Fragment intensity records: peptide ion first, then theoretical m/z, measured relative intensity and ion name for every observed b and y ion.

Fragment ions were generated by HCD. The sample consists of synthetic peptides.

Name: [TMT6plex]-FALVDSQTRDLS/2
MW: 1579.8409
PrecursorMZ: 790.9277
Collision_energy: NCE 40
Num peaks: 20
219.134 3 y2
377.239 89 b1
448.276 93 b2
490.262 10 y4
561.360 87 b3
591.310 8 y5
624.351 7 b9^2
660.428 42 b4
681.864 31 b10^2
719.368 13 y6
738.406 3 b11^2
775.455 74 b5
806.400 100 y7
862.487 12 b6
921.427 11 y8
990.546 8 b7
1020.496 11 y9
1091.593 3 b8
1133.580 12 y10
1204.617 17 y11

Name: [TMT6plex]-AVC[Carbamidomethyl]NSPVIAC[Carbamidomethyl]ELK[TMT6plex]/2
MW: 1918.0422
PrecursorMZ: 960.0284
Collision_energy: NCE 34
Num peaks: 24
301.207 69 b1
376.276 100 y1
400.276 69 b2
489.360 53 y2
560.306 29 b3
618.402 18 y3
674.349 44 b4
760.394 5 y11^2
761.381 73 b5
778.433 35 y4
849.470 71 y5
957.503 47 b7
962.554 40 y6
1061.623 7 y7
1070.587 45 b8
1141.624 25 b9
1158.675 64 y8
1245.707 16 y9
1301.654 5 b10
1359.750 13 y10
1430.697 16 b11
1519.781 31 y11
1543.781 20 b12
1618.849 13 y12

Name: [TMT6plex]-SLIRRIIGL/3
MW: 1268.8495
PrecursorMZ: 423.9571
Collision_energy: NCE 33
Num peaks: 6
132.102 67 y1
189.123 100 y2
420.793 17 y7^2
428.290 33 b5^2
430.286 83 b2
571.393 17 y5

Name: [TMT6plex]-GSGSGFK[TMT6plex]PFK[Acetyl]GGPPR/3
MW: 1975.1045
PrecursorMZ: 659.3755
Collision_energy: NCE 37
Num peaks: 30
175.119 15 y1
272.172 4 y2
287.192 10 b1
369.224 14 y3
374.224 9 b2
426.246 9 y4
431.245 4 b3
449.251 3 y8^2
483.267 21 y5
518.277 7 b4
540.316 100 b7^2
575.299 12 b5
588.843 3 b8^2
627.880 9 y9^2
653.373 20 y6
662.377 17 b9^2
701.414 3 y10^2
722.367 12 b6
729.925 5 y11^2
747.429 17 b10^2
773.441 5 y12^2
775.940 17 b11^2
800.441 6 y7
801.951 5 y13^2
804.451 43 b12^2
845.467 8 y14^2
897.494 62 y8
901.504 14 b14^2
1079.625 3 b7
1254.752 1 y9

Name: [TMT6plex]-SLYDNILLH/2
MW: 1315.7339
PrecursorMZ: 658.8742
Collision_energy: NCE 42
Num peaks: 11
156.077 100 y1
269.161 15 y2
317.202 12 b1
382.245 2 y3
430.286 21 b2
593.350 13 b3
708.377 61 b4
822.419 81 b5
935.504 20 b6
1048.588 4 b7
1161.672 1 b8

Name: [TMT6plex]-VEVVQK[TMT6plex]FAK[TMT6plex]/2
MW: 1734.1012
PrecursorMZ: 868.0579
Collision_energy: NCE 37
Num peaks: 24
329.239 55 b1
376.276 61 y1
447.313 34 y2
458.281 100 b2
476.323 6 y4^2
540.352 13 y5^2
557.350 62 b3
571.371 21 b6^2
589.887 9 y6^2
594.381 47 y3
639.421 16 y7^2
644.905 14 b7^2
656.418 52 b4
680.424 15 b8^2
703.942 17 y8^2
784.477 31 b5
951.639 33 y4
1079.698 35 y5
1141.734 22 b6
1178.766 33 y6
1277.835 19 y7
1288.803 15 b7
1359.840 15 b8
1406.877 25 y8

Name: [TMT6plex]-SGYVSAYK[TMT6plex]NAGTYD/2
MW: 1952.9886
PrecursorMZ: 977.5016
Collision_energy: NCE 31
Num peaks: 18
317.202 33 b1
374.224 28 b2
537.287 73 b3
636.355 62 b4
657.877 82 b8^2
714.898 100 b9^2
723.387 37 b5
750.417 94 b10^2
778.927 56 b11^2
794.425 51 b6
829.451 96 b12^2
910.983 49 b13^2
957.488 33 b7
997.515 28 y7
1160.578 24 y8
1231.616 16 y9
1318.648 44 y10
1417.716 21 y11

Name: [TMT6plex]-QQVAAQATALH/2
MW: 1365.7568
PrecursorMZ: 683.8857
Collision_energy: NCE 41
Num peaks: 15
156.077 100 y1
269.161 13 y2
340.198 3 y3
358.229 14 b1
441.246 2 y4
486.287 31 b2
512.283 1 y5
585.356 36 b3
656.393 50 b4
727.430 38 b5
855.489 27 b6
926.526 15 b7
1009.543 8 y10
1027.573 12 b8
1098.610 4 b9

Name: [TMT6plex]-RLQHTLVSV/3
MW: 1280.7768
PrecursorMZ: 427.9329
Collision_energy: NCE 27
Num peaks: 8
118.086 15 y1
205.118 37 y2
304.187 1 y3
382.740 4 b4^2
433.264 30 b5^2
489.806 100 b6^2
539.340 73 b7^2
582.856 27 b8^2

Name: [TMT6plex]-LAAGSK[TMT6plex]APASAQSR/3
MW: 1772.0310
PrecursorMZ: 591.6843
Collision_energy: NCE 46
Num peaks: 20
175.119 100 y1
262.151 13 y2
343.254 51 b1
390.210 6 y3
414.291 43 b2
461.247 10 y4
485.328 19 b3
493.824 41 b6^2
529.342 49 b7^2
542.350 15 b4
548.279 9 y5
613.387 15 b9^2
619.316 6 y6
629.382 12 b5
644.862 9 y11^2
656.903 17 b10^2
680.381 11 y12^2
715.899 11 y13^2
716.369 66 y7
787.406 25 y8

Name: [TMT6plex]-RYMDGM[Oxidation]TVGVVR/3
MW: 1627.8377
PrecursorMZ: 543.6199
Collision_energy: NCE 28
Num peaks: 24
175.119 51 y1
193.639 5 b1^2
265.176 1 y5^2
274.187 4 y2
275.171 3 b2^2
340.691 4 b3^2
373.256 3 y3
386.271 3 b1
389.218 1 y7^2
398.205 100 b4^2
426.715 7 b5^2
430.277 45 y4
500.233 3 b6^2
529.346 45 y5
550.757 5 b7^2
600.291 3 b8^2
628.802 21 b9^2
630.393 22 y6
678.336 11 b10^2
680.375 2 b3
727.870 6 b11^2
795.402 5 b4
834.450 8 y8
852.424 3 b5

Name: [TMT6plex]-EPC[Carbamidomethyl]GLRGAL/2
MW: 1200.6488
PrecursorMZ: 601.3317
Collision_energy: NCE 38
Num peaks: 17
132.102 14 y1
203.139 6 y2
260.160 2 y3
359.213 100 b1
416.262 5 y4
422.229 8 y8^2
456.266 3 b2
471.755 30 b6^2
500.266 6 b7^2
529.346 2 y5
535.784 9 b8^2
586.367 8 y6
616.296 10 b3
673.318 29 b4
746.398 5 y7
786.402 13 b5
843.451 82 y8